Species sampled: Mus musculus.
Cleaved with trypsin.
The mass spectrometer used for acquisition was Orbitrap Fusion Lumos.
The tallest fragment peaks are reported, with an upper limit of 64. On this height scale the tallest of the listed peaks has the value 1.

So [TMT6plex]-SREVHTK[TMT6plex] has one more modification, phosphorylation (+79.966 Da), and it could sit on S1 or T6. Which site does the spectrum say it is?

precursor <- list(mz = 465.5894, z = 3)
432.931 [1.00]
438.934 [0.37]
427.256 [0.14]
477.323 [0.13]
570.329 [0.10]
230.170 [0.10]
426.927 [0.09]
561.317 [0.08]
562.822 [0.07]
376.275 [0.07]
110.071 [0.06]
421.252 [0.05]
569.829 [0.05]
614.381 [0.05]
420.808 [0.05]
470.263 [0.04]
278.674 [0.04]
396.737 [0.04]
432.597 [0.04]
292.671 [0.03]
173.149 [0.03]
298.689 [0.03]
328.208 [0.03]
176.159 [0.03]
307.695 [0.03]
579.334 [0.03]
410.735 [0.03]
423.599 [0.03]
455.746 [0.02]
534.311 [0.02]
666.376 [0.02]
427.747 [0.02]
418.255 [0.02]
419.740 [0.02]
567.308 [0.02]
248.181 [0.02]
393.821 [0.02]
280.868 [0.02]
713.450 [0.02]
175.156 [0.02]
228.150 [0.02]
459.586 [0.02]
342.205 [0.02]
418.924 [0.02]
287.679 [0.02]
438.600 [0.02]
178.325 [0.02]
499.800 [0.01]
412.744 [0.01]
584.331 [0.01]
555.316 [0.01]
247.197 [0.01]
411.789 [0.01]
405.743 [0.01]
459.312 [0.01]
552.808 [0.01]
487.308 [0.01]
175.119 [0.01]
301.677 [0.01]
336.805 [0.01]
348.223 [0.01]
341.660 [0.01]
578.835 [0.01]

Assigned site S1: [TMT6plex]-S[Phospho]REVHTK[TMT6plex]. The fragment evidence, y3 2+ at 307.695, y2 at 477.323 and y3 at 614.381, agrees with S1 but not with T6.

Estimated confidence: almost certain, 99%
Peaks accounted for:
432.93 → parent-H3PO4 3+
477.32 → y2
230.17 → whole tag
376.28 → y1
110.07 → H immonium
614.38 → y3
292.67 → b3-H3PO4 2+
298.69 → y3-H2O 2+
307.70 → y3 2+
410.74 → b5-H3PO4 2+
713.45 → y4
228.15 → b2-H3PO4 2+
459.59 → parent-H2O 3+
342.21 → b4-H3PO4 2+
499.80 → y6 2+
412.74 → y5-H2O 2+
584.33 → b3-H3PO4
459.31 → y2-H2O
348.22 → y4-H2O 2+
341.66 → b3 2+